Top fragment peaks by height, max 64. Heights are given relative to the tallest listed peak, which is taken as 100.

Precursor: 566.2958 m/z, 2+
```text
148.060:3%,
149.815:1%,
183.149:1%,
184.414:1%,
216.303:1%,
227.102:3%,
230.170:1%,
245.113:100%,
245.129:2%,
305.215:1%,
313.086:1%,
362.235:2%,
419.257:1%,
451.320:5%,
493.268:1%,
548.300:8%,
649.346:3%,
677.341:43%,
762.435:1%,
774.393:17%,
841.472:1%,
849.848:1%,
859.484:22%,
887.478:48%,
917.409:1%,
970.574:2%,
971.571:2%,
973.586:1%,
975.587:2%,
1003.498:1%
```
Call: (tmtpro)-GGEEPLPE
Confidence: secure
Elemental formula: C43[13C]7H79N9[15N]2O18
Error: -0.8 ppm
Explained intensity: 89%
Backbone bonds with an ion: 7 of 7
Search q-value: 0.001
Source protein: Citrate synthase, mitochondrial (Cs, Q9CZU6)
Location: 110-117
Organism: Mus musculus
Specificity: one end was not made by the enzyme
Stretches of unproven order: none
Fragment annotation:
148.06: y1
227.10: y2-H2O
245.11: y2
305.22: whole tag
362.24: b1
419.26: b2
548.30: b3
649.35: a4
677.34: b4
774.39: b5
859.48: a6
887.48: b6

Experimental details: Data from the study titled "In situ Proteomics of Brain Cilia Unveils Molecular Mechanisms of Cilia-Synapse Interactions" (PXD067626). organism=Mus musculus. Sample conditions: extract: streptavidin-enriched biotinylated proteins; fraction: fraction 1. Proteins were digested with trypsin. How were the ions fragmented? By HCD.